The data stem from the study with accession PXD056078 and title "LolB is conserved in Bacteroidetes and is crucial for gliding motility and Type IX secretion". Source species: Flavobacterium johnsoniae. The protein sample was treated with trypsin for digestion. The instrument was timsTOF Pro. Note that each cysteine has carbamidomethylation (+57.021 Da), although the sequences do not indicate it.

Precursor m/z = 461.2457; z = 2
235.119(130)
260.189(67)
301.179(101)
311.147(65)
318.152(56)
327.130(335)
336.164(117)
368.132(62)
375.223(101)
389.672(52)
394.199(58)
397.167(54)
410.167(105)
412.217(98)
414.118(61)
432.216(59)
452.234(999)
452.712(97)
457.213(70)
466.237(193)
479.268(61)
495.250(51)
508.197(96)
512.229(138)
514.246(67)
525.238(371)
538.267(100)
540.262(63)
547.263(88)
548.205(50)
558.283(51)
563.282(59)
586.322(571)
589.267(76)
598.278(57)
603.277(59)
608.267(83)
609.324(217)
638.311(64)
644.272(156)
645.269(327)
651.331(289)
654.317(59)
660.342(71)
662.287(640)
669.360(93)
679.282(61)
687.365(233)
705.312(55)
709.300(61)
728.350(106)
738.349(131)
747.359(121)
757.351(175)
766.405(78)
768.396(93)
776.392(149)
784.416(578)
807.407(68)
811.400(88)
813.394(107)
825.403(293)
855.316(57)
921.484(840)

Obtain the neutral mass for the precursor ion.
Taking the proton mass 1.00728 off the m/z and then multiplying by 2 gives 920.477 Da.

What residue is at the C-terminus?
The residue is lysine (K).

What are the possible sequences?
- HPTPNDIK, 99%

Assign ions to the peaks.
y3 375.223; y5 586.322; y6 687.365; y7 784.416; b2 235.119; b3 336.164; b5 547.263; b6 662.287; y6-H2O 669.360; y7-H2O 766.405; b3-H2O 318.152; b6-H2O 644.272; b6-NH3 645.269; b7-H2O 757.351; parent-H2O++ 452.234; int(PND) 327.130; int(PTPNDI) 638.311

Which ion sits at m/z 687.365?
You are looking at y6 at m/z 687.365, which corresponds to the last 6 residues (TPNDIK), charge 1+.

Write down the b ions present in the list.
b2, b3, b5 and b6.